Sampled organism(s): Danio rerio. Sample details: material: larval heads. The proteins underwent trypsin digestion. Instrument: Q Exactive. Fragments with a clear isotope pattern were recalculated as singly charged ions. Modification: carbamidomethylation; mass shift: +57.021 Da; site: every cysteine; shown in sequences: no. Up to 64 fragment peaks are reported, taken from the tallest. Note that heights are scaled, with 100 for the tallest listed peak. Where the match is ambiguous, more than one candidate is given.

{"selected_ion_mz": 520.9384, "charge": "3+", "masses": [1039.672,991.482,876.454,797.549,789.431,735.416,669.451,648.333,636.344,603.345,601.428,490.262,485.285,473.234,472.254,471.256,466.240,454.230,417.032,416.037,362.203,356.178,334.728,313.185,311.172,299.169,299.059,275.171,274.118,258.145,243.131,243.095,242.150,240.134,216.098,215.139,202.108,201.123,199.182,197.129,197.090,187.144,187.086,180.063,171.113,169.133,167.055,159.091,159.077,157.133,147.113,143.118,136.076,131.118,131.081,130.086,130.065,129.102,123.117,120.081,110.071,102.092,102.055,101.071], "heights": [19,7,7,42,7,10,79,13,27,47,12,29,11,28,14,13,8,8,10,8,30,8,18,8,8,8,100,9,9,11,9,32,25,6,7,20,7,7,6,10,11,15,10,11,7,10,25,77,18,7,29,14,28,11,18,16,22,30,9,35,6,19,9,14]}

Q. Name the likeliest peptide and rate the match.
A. SALQAVDSWLQSQK, probability 0.99

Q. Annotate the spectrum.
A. imm. Q = 101.071 | y1-H2O = 129.102 | y1-NH3 = 130.086 | a2 = 131.081 | y1 = 147.113 | b2 = 159.077 | imm. W = 159.091 | y2-NH3 = 258.145 | y2 = 275.171 | int. QAV = 299.169 | int. ALQ = 313.185 | y3 = 362.203 | b5-NH3 = 454.230 | b5 = 471.256 | y4-H2O = 472.254 | y4-NH3 = 473.234 | y4 = 490.262 | y5 = 603.345 | y6 = 789.431 | y7 = 876.454 | y8 = 991.482

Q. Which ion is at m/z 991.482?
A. The signal at m/z 991.482 corresponds to y8, namely the last 8 residues (DSWLQSQK), charge 1+.

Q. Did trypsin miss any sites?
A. The peptide contains none.

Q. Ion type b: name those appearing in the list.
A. b2 and b5.

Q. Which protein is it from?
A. Sulfhydryl oxidase (qsox1, B0UXN0), residues 358 to 371.